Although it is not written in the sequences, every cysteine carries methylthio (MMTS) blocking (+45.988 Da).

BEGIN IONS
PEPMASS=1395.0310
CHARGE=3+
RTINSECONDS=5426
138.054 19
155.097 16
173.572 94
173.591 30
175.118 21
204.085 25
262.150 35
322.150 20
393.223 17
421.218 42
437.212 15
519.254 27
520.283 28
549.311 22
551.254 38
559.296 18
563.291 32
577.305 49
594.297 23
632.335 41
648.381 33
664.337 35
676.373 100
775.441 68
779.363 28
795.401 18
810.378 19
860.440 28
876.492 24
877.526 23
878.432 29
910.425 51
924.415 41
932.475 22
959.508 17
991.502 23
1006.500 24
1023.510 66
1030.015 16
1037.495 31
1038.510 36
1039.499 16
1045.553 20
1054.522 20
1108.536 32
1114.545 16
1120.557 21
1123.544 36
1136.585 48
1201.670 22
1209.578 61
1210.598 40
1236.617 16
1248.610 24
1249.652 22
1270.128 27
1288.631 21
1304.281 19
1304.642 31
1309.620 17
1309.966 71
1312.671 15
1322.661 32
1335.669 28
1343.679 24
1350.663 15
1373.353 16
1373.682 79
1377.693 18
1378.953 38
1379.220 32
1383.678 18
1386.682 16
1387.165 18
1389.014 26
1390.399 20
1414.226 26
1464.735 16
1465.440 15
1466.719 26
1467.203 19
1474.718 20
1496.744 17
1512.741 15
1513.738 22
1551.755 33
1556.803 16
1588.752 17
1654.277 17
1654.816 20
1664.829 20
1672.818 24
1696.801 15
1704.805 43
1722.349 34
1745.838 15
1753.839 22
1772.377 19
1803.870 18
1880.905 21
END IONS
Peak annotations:
y1 +R 175.118
y3 +FA 393.223
y5 +SN 594.297
y7 +SE 810.378
y8 +N 924.415
y9 +L 1037.495
y9++ 519.254
y10 +A 1108.536
y11 +T 1209.578
y12 +I 1322.661
y14 +AA 1464.735
y15 +S 1551.755
y16 +L 1664.829
y20++ 1054.522
y23++ +NLH 1236.617
y25++ +PT 1335.669
y27++ +N[+0.9840]F 1466.719
y30++ +M[+15.9949]LD 1654.277
y31++ +T 1704.805
y33++ +VV 1803.870
y36+++ +PSH 1309.966
b6 577.305
b7 +V 676.373
b8 +V 775.441
b9 +T 876.492
b10 +M[+15.9949] 1023.510
b14 1513.738
b19++ 1038.510
y12-H2O 1304.642
y21-NH3++ 1114.545
y32-NH3++ 1745.838
b6-H2O 559.296
b26-H2O++ 1386.682
b26-NH3++ 1387.165
b33-NH3++ 1722.349
a6 549.311
a7 648.381
precursor-CH4SO+++ 1373.682
precursor-H2O+++ 1389.014
internal-PSH 322.150
internal-PSHV 421.218
internal-PSHVV 520.283
internal-PTNLH 563.291
Possible identities: {"AALPSHVVTM[+15.9949]LDN[+0.9840]FPTNLHPMSQLSAAITALNSESNFAR": 0.80, "AALPSHVVTM[+15.9949]LDNFPTN[+0.9840]LHPMSQLSAAITALNSESNFAR": 0.05}
Same sequence; the site is what is uncertain.
Protein match: Citrate synthase, mitochondrial (Cs, Q9CZU6)
Residues: 145-183
Precursor neutral mass: 4182.071 Da

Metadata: Sample origin: Mus musculus. Lacrimal glands lysed in 8 M urea buffer, sonicated; 200 µg protein digested with trypsin/Lys-C on S-Trap; nanoLC (C18, 120 min gradient) on Orbitrap Fusion, DDA top-20 HCD, label-free quantitation. Cleaved with trypsin. Spectra were recorded on Orbitrap Fusion ETD using HCD fragmentation.